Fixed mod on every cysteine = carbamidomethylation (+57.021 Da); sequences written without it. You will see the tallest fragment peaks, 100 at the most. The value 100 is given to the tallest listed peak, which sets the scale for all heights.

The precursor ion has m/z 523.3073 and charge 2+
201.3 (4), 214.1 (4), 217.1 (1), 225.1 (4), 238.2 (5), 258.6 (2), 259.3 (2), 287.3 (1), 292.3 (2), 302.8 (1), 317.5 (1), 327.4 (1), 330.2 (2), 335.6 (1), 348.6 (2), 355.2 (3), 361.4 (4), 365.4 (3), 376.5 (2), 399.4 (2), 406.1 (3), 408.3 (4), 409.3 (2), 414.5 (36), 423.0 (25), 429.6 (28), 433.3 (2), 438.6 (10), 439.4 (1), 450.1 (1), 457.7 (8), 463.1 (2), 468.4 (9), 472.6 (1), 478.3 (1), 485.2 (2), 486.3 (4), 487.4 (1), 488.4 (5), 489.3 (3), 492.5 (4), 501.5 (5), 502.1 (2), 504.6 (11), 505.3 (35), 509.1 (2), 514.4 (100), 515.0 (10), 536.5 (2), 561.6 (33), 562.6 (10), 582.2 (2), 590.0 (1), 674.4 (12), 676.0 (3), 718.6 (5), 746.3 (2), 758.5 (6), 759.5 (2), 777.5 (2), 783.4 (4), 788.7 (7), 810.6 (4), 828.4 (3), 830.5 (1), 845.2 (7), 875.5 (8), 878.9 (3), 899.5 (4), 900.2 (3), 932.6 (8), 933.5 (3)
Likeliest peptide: LGSNLPFVAK (secure, 99%)
Mods: none
Chemical formula: C49H80N12O13
Precursor error: +3.1 ppm
Matched intensity: 48%
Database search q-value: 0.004
From protein: 5-methyltetrahydropteroyltriglutamate--homocysteine S-methyltransferase (M408DRAFT_67761, A0A0C3AYI7)
Location: 249-258
Species: Serendipita vermifera
Measured neutral mass: 1044.600 Da
Assigned peaks:
* 514.4 = prec-H2O²⁺
* 561.6 = y5
* 429.6 = y8-H2O²⁺
* 674.4 = y6
* 562.6 = y5 13C
* 438.6 = y8²⁺
* 468.4 = b5-NH3
* 875.5 = y8
* 932.6 = y9
* 788.7 = y7
* 899.5 = b9
* 810.6 = b8-H2O
* 201.3 = y2-NH3
* 355.2 = b4-NH3
* 933.5 = y9 13C

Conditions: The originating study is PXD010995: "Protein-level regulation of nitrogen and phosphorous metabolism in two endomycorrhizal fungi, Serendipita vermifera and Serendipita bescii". Sample organism: Serendipita vermifera MAFF 305830. Sample conditions: method: 2D LC-MS/MS, LTQ Orbitrap. Proteolysis was carried out with trypsin. Fragments were measured at unit resolution, so match them within 0.5 m/z.